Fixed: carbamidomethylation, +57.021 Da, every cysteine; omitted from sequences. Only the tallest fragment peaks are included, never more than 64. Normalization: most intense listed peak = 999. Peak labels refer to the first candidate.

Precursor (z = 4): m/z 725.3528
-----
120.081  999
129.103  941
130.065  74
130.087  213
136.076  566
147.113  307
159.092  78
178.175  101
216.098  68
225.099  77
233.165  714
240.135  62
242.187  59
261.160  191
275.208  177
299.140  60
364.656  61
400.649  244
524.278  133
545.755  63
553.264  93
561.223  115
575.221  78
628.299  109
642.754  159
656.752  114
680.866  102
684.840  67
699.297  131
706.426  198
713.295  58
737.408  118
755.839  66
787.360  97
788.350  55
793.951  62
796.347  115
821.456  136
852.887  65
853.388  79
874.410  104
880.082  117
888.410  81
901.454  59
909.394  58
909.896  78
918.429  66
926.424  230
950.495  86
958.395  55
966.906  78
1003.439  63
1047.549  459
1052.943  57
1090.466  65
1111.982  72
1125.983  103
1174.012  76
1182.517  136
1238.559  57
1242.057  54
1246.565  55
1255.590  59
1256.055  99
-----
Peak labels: y1 +K = 147.113 | y2 +K = 275.208 | y7 = 706.426 | y8 +D = 821.456 | y9 +E = 950.495 | y10 +P = 1047.549 | y10^2 = 524.278 | y13^2 +GQK = 680.866 | y14^2 +L = 737.408 | y15^2 +I = 793.951 | y23^3 = 880.082 | b2 +FL = 261.160 | b15^2 = 926.424 | b21^2 = 1182.517 | b22^2 +F = 1256.055 | y1-H2O = 129.103 | y1-NH3 = 130.087 | b21-NH3^2 = 1174.012 | a2 = 233.165 | int(NT) = 216.098 | int(LK) = 242.187 | F immonium = 120.081 | Y immonium = 136.076 | W immonium = 159.092
Peptide: FLNTNGDWYYILGQKPEDGGGFLKK + a calcium ion in place of two protons (+37.947 Da) (site open)
Conf.: strong, 90%
Could also be: none in contention
Precursor neutral mass: 2897.382 Da

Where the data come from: The digesting enzyme was trypsin. Which instrument and fragmentation? Orbitrap Fusion Lumos and HCD.